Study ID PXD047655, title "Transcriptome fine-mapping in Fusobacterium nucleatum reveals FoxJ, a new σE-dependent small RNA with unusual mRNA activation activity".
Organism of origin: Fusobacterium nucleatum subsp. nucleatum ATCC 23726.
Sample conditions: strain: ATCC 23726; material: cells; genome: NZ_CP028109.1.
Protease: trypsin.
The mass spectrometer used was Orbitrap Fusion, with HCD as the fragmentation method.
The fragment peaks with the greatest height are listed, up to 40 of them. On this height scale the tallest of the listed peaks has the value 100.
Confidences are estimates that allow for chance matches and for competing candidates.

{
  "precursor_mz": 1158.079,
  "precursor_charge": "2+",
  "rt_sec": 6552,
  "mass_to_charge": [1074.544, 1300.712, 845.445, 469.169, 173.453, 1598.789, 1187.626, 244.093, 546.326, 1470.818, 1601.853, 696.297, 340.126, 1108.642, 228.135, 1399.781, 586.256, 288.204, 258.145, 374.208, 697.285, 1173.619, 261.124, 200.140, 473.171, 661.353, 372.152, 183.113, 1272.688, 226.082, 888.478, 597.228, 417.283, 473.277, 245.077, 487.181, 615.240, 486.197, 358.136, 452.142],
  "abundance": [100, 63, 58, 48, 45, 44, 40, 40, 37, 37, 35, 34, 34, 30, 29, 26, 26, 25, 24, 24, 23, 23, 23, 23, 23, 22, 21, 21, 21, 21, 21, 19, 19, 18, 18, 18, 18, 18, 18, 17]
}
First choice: ENNEQVMAVLIGENLDEAAKK
Est. probability: 0.99
PTMs: none; Elemental formula: C97H163N27O36S; Calculated mass: 2314.1475 Da; Neutral mass: 2314.143 Da; Stretches of unproven order: E1-N2, G12-E13, N14-L15, A18-K21
Ions assigned: 200.14 = internal AK, 226.08 = b2-H2O, 228.14 = internal QV, 244.09 = b2, 245.08 = internal DE, 340.13 = b3-H2O, 358.14 = b3, 372.15 = internal NEQ, 417.28 = y4, 469.17 = b4-H2O, 486.20 = internal NNEQ, 487.18 = b4, 546.33 = y5, 597.23 = b5-H2O, 615.24 = b5, 661.35 = y6, 696.30 = b6-H2O, 697.29 = b6-NH3, 888.48 = y8, 1074.54 = y10, 1187.63 = y11, 1300.71 = y12, 1399.78 = y13, 1470.82 = y14, 1601.85 = y15